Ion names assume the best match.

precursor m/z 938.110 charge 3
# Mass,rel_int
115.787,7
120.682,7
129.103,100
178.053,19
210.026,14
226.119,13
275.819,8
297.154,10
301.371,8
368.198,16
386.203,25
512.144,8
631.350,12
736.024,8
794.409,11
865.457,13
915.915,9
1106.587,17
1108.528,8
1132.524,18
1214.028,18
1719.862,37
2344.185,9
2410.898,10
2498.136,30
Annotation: y5 = 631.350 | y6 = 794.409 | y7 = 865.457 | y9 = 1106.587 | y14 = 1719.862 | y19^2 = 1132.524 | y21 = 2498.136 | b4 = 386.203 | b3-H2O = 297.154
Candidate sequences:
  ADKAYQDGEDQRDVDQLAYLTNQR (prob. 90%)
Modifications: none
Molecular formula: C117H182N36O45
Observed mass: 2811.308 Da
Order not shown by the fragments: A1-K3, Q6-D10, Q11-D15, Q16-L17, L20-R24

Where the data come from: The peptides come from proteins digested with trypsin. Spectrometer: Orbitrap Fusion. Processing: isotope clusters collapsed and converted to charge 1; other peaks left as measured.